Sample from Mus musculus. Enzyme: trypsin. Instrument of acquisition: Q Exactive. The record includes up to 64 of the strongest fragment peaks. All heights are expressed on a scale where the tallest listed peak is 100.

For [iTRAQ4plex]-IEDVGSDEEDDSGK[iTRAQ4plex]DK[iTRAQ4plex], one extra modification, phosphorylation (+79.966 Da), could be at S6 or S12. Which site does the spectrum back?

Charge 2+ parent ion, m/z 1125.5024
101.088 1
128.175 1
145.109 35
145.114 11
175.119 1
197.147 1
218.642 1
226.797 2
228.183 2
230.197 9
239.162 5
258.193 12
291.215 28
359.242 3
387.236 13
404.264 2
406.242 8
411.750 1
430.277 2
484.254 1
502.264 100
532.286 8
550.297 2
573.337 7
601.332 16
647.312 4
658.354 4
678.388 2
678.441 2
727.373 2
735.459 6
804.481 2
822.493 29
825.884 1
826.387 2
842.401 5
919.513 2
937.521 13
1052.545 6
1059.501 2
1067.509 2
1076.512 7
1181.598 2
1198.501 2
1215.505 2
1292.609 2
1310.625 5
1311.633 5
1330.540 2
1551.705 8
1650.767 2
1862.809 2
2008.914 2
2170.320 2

y5 at 822.493, y6 at 937.521 and y7 at 1052.545 will fit S6 but will not fit S12. The site is S6, and the peptide is written [iTRAQ4plex]-IEDVGS[Phospho]DEEDDSGK[iTRAQ4plex]DK[iTRAQ4plex].

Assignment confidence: 0.99
Assigned peaks:
* 291.22 = y1
* 406.24 = y2
* 678.44 = y3
* 735.46 = y4
* 822.49 = y5
* 937.52 = y6
* 1052.55 = y7
* 1181.60 = y8
* 1310.63 = y9
* 258.19 = b1
* 387.24 = b2
* 502.26 = b3
* 601.33 = b4
* 658.35 = b5
* 804.48 = y5-H2O
* 919.51 = y6-H2O
* 647.31 = y9-NH3++
* 1551.71 = y12-H3PO4
* 1650.77 = y13-H3PO4
* 825.88 = y13-H3PO4++
* 484.25 = b3-H2O
* 727.37 = b6-H3PO4
* 842.40 = b7-H3PO4
* 1215.51 = b10-H3PO4
* 1330.54 = b11-H3PO4
* 230.20 = a1
* 359.24 = a2
* 573.34 = a4
* 1076.51 = precursor-H3PO4++
* 532.29 = DSGK[iTRAQ4plex] internal
* 145.11 = intact tag
* 826.39 = y13-H3PO4++ isotope
* 1311.63 = y9 isotope